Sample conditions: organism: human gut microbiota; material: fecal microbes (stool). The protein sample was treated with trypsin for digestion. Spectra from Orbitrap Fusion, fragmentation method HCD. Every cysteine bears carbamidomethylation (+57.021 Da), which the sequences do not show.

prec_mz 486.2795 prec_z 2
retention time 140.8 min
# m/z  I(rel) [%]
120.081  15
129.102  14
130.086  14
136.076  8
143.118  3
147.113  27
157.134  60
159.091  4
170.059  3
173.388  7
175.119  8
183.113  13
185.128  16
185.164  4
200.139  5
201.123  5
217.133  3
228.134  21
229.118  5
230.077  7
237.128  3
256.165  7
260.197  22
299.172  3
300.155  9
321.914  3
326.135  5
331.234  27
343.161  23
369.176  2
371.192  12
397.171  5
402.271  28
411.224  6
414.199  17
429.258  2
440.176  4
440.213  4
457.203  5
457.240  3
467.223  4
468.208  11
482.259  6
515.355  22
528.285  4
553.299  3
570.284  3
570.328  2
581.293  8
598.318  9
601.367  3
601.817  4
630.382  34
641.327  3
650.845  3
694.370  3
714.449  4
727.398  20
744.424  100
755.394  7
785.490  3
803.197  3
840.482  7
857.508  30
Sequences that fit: {"[Carbamyl]-ALNDLAAIK": "medium, 80%"}
Assigned peaks:
129.102,y1-H2O
130.086,y1-NH3
147.113,y1
157.134,int. LA-CO
185.128,int. LA
200.139,a2
201.123,int. DL-CO
228.134,b2
229.118,int. DL
230.077,int. ND
256.165,int. LAA
260.197,y2
300.155,int. DLA
331.234,y3
343.161,int. LND
371.192,int. DLAA
402.271,y4
414.199,int. NDLA
429.258,y8++
440.176,b4-NH3
457.203,b4
515.355,y5
570.284,b5
630.382,y6
641.327,b6
727.398,y7-NH3
744.424,y7
840.482,y8-NH3
857.508,y8